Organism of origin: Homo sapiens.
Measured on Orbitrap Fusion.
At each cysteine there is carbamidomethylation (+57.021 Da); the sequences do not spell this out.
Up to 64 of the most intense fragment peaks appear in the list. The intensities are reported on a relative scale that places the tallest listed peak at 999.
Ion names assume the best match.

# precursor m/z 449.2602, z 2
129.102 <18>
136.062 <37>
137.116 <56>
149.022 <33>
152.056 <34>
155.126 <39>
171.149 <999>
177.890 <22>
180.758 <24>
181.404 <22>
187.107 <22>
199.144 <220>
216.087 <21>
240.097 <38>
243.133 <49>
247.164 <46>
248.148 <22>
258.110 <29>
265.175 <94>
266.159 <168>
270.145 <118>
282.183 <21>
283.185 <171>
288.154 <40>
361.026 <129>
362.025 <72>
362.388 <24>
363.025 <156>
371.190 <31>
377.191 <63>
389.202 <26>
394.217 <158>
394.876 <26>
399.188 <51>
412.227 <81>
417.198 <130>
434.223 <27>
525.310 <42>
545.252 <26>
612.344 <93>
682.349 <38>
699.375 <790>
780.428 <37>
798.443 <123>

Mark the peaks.
155.126 (y1) | 283.185 (y2) | 412.227 (y3) | 525.310 (y4) | 612.344 (y5) | 699.375 (y6) | 798.443 (y7) | 199.144 (b2) | 137.116 (y1-H2O) | 265.175 (y2-H2O) | 266.159 (y2-NH3) | 394.217 (y3-H2O) | 682.349 (y6-NH3) | 780.428 (y7-H2O) | 171.149 (a2) | 187.107 (int(VS)) | 240.097 (int(EQ-H2O)) | 243.133 (int(IE)) | 258.110 (int(EQ)) | 270.145 (int(SSI-H2O)) | 288.154 (int(SSI)) | 371.190 (int(IEQ)) | 417.198 (int(SSIE))

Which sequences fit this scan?
VVSSIEQK(+8.01) (confident, 99%)

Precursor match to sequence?
The calculated value is m/z 449.2602, and the resulting error is 0.0 ppm.